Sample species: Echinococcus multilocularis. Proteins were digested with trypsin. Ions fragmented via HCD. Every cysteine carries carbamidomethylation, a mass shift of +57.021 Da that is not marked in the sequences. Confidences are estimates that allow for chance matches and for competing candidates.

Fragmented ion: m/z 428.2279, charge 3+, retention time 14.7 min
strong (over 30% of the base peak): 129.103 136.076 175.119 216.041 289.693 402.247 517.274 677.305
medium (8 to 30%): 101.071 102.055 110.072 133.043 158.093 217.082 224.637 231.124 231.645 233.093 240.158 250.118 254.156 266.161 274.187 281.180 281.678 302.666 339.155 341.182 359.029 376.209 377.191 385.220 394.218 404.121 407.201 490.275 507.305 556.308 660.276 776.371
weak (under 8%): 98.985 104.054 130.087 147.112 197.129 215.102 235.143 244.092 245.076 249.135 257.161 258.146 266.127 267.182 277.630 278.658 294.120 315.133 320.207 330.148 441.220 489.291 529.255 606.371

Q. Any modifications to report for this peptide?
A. No reportable modification.

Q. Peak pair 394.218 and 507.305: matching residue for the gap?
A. Subtraction gives 113.087, which matches the residue mass of leucine or isoleucine (L/I) (113.084).

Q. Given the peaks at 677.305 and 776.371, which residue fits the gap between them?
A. Taking the difference yields 99.066, in agreement with valine (V), residue mass 99.068.

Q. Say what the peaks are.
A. y1+ +R 175.12; y2+ +V 274.19; y3+ +Q 402.25; y4+ +D 517.27; y5+ +C 677.31; y5++ 339.16; y6+ +V 776.37; b2+ +KH 266.16; b3+ +Q 394.22; b4+ +L 507.31; b4++ 254.16; b5+ +V 606.37; b7++ +CD 441.22; y1-NH3+ 158.09; y2-NH3+ 257.16; y3-NH3+ 385.22; y5-NH3+ 660.28; y5-H2O++ 330.15; b2-NH3+ 249.14; b3-H2O+ 376.21; b3-NH3+ 377.19; b4-H2O+ 489.29; b4-NH3+ 490.28; internal-DQ 244.09; internal-CDQ 404.12; imm. Q 101.07; imm. H 110.07; imm. C(cam) 133.04

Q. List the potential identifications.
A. KHQLVCDQVR - 0.99

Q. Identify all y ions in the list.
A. y1, y2, y3, y4, y5 and y6.